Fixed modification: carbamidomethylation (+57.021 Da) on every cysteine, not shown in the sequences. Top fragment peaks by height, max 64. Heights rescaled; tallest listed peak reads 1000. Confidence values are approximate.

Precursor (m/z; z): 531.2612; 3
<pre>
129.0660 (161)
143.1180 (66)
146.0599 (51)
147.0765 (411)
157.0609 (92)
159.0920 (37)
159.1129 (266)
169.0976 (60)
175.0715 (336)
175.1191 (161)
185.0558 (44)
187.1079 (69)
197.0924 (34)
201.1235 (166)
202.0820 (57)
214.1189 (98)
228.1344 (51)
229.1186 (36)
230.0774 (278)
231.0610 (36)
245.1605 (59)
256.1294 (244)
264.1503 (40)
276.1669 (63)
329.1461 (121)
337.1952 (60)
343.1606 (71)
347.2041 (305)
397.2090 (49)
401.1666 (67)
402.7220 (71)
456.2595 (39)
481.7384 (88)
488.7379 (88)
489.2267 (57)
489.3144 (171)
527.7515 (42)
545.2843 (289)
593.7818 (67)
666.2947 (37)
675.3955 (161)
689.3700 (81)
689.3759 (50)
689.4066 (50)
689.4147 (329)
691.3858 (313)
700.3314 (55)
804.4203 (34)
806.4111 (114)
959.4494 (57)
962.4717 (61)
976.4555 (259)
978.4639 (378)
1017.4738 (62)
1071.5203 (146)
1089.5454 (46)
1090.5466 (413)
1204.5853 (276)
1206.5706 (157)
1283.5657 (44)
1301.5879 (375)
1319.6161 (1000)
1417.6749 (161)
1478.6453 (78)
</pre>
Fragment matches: none
Putative peptide: none found
Precursor neutral mass: 1590.762 Da

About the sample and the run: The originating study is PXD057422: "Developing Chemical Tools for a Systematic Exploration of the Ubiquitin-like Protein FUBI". The sample derives from Homo sapiens. Experimental condition: strain: HEK293T; material: cell lysate pulldown; extract: neutravidin affinity pulldown. Proteins were subjected to digestion with trypsin. Acquisition instrument: Orbitrap Exploris 480. The software merged each recognised isotope cluster into one peak at charge 1.